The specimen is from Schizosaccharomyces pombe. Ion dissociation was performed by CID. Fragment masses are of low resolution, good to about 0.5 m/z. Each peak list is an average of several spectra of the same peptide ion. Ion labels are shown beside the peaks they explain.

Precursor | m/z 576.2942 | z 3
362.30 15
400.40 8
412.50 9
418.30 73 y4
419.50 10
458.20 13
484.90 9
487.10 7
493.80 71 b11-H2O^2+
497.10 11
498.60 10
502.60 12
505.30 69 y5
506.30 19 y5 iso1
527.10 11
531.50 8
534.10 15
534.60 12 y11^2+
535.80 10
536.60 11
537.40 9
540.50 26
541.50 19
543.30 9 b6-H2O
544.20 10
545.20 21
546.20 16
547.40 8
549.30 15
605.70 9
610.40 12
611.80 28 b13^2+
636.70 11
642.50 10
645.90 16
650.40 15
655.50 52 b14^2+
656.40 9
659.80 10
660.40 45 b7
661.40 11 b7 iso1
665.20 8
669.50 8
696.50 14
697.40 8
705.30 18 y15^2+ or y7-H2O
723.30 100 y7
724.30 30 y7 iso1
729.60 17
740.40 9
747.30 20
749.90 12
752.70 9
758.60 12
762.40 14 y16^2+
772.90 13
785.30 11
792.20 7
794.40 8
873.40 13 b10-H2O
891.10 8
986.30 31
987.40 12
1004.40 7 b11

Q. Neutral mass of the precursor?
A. Computed: 1725.861 Da. Method: (m/z − 1.00728) × 3.

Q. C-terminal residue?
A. The residue is lysine (K).

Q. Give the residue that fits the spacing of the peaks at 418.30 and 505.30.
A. Measured gap 87.00 versus residue mass 87.03: a match to serine (S).

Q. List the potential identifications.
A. GM[+15.9949]LTAAVSGSIFASPSSK
Posterior probability: 0.99

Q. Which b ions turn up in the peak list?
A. b7, b11, b13 and b14.

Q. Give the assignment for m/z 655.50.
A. m/z 655.50 corresponds to b14^2+, i.e. the first 14 residues (GMLTAAVSGSIFAS), charge 2+.

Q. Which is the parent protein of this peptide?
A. Dihydroxyacetone kinase 1 (dak1, O13902), residues 67 to 84.